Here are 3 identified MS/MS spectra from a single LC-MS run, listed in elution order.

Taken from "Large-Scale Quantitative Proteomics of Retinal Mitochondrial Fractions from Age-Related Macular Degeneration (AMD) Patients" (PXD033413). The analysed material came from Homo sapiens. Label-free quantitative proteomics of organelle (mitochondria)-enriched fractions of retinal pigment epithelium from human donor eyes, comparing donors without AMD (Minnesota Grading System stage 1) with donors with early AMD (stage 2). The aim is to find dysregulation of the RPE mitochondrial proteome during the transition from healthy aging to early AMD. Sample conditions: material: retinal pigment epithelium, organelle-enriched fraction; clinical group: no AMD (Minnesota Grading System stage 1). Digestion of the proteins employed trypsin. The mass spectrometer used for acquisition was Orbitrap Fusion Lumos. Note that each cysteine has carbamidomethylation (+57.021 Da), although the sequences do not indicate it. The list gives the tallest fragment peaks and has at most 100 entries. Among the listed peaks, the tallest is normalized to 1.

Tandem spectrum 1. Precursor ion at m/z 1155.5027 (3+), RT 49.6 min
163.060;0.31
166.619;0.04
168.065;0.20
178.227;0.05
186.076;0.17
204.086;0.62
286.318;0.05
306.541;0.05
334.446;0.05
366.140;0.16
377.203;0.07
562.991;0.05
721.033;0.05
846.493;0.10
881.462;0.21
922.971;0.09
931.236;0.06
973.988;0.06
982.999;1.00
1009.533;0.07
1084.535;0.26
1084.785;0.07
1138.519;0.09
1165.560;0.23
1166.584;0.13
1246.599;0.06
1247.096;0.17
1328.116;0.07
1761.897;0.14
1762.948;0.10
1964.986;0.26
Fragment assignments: 377.203 [y3 +TEK], 1166.584 [y9], 846.493 [b8], 1009.533 [b9 +Y], 168.065 [HexNAc-2H2O], 186.076 [HexNAc-H2O], 204.086 [HexNAc], 366.140 [HexHexNAc], 881.462 [Y0^2], 982.999 [Y1^2], 1084.535 [Y2^2], 1165.560 [Y3^2], 1246.599 [Y4^2], 1761.897 [Y0], 1964.986 [Y1]
Top candidate: VPLQSAHLYYN[+1702.5813]VTEK
Match probability: 90%
Alternative assignments: n/a
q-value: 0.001

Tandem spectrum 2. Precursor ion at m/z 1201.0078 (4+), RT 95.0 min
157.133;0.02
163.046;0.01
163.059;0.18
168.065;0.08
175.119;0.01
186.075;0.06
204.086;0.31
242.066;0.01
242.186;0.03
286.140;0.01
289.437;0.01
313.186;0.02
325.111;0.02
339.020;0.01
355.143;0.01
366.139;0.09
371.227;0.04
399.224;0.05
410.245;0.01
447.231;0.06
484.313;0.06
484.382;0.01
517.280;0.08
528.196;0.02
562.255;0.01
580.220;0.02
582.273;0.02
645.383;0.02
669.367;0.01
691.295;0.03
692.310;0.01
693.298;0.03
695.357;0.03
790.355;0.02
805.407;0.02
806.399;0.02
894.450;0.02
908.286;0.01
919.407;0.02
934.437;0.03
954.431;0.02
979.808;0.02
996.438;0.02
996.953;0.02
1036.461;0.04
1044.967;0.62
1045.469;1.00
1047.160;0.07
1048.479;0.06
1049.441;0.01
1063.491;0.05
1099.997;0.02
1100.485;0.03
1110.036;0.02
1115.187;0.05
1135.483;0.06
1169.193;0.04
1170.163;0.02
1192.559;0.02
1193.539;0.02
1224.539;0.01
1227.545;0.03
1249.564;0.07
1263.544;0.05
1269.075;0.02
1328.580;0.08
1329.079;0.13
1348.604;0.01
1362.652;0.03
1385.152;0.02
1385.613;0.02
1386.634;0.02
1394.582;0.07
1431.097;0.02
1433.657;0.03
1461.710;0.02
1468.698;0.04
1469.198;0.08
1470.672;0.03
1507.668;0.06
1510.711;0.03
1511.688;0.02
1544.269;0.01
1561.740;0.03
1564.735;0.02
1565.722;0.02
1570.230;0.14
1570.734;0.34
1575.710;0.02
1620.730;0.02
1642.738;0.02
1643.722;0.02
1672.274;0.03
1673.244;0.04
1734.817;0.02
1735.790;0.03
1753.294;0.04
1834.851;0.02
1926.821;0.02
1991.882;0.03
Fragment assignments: 517.280 [y4], 645.383 [y5 +K], 805.407 [y6 +C], 934.437 [y7 +E], 1063.491 [y8 +E], 1249.564 [y9 +W], 1362.652 [y10 +L], 1564.735 [y12 +MA], 1100.485 [y17^2], 242.186 [b2 +LK], 371.227 [b3 +E], 484.313 [b4 +L], 1045.469 [y8-H2O], 954.431 [y15-H2O^2], 1386.634 [b23-H2O^2], 168.065 [HexNAc-2H2O], 186.075 [HexNAc-H2O], 204.086 [HexNAc], 366.139 [HexHexNAc], 528.196 [Hex2HexNAc], 1047.160 [Y1^3], 1468.698 [Y0^2], 1570.230 [Y1^2], 1469.198 [Y0^2+i], 1570.734 [Y1^2+i]
Top candidate: LKELPGVCN[+1864.6342]ETMMALWEECKPCLK
Match probability: 90%
Alternative assignments: n/a
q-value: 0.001

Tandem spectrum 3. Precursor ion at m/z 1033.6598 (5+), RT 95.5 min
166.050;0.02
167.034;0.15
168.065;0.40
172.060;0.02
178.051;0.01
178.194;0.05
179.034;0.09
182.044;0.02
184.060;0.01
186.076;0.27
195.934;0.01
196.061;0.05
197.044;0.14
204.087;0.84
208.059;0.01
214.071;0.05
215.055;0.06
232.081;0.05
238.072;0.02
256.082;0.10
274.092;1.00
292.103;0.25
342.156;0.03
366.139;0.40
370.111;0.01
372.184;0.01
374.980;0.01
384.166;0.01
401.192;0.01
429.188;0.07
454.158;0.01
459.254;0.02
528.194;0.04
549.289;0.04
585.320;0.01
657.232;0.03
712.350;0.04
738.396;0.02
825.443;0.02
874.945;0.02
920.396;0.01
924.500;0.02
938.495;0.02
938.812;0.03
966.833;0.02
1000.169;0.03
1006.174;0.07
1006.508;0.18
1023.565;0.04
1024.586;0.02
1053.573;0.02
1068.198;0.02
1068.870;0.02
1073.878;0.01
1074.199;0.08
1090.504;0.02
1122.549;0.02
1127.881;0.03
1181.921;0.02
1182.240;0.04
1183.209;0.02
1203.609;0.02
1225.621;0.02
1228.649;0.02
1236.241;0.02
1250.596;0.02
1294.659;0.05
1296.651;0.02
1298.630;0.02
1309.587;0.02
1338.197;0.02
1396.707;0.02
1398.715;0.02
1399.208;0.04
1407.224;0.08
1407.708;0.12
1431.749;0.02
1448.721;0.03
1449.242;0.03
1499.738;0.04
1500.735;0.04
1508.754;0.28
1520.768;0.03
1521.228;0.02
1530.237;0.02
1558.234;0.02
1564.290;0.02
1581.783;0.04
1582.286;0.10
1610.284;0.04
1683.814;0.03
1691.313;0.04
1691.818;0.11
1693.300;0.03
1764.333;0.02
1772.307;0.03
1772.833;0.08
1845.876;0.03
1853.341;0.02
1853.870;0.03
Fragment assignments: 549.289 [y4], 712.350 [y5 +Y], 825.443 [y6 +L], 924.500 [y7 +V], 1023.565 [y8 +V], 1225.621 [y10 +SD], 1296.651 [y11 +A], 1520.768 [y13 +SH], 342.156 [b3 +FGH], 429.188 [b4 +S], 738.396 [b7 +PLV], 1500.735 [b15-NH3], 401.192 [a4], 168.065 [HexNAc-2H2O], 186.076 [HexNAc-H2O], 204.087 [HexNAc], 274.092 [NeuAc-H2O], 292.103 [NeuAc], 366.139 [HexHexNAc], 528.194 [Hex2HexNAc], 657.232 [HexHexNAcNeuAc], 938.495 [Y0^3], 1006.174 [Y1^3], 1073.878 [Y2^3], 1122.549 [Y2+Fuc^3], 1127.881 [Y3^3], 1181.921 [Y4^3], 1407.224 [Y0^2], 1508.754 [Y1^2], 1581.783 [Y1+Fuc^2], 1610.284 [Y2^2], 1691.313 [Y3^2], 1006.508 [Y1^3+i], 1582.286 [Y1+Fuc^2+i], 1691.818 [Y3^2+i]
Top candidate: FGHSPLVN[+2350.8304]LTGGLSHASDVVLYHQHK
Match probability: 90%
Alternative assignments: n/a
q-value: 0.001